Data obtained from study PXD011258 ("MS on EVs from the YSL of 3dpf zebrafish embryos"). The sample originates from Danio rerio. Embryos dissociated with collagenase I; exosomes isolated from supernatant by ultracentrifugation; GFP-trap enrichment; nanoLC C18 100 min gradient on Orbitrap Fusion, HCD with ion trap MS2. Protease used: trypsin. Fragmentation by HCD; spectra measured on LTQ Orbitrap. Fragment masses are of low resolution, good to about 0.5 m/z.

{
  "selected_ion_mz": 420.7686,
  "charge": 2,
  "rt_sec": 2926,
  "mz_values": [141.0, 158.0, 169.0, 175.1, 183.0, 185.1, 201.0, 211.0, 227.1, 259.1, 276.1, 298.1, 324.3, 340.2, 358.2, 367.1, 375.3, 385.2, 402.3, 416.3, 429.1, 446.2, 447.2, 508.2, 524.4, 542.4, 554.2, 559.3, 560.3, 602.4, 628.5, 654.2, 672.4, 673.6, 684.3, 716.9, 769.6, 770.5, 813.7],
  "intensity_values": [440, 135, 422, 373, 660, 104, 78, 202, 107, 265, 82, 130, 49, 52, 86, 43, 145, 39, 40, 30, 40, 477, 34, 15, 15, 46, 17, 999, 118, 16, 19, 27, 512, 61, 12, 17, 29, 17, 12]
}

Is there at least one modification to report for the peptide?
No, nothing to report.

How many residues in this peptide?
Residues: 8.

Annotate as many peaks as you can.
141.0  a2
158.0  y1-17
169.0  b2
175.1  y1
259.1  y2-17
276.1  y2
358.2  y3-17
375.3  y3
385.2  y7^2+
446.2  y4
447.2  y4 13C
542.4  y5-17
559.3  y5
560.3  y5 13C
654.2  y6-18
672.4  y6
769.6  y7
770.5  y7 13C

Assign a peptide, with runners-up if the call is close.
#1 APILAVTR - confident

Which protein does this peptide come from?
Pyruvate kinase PKM isoform X1 (pkma, A0AC58HSQ6), residues 472 to 479.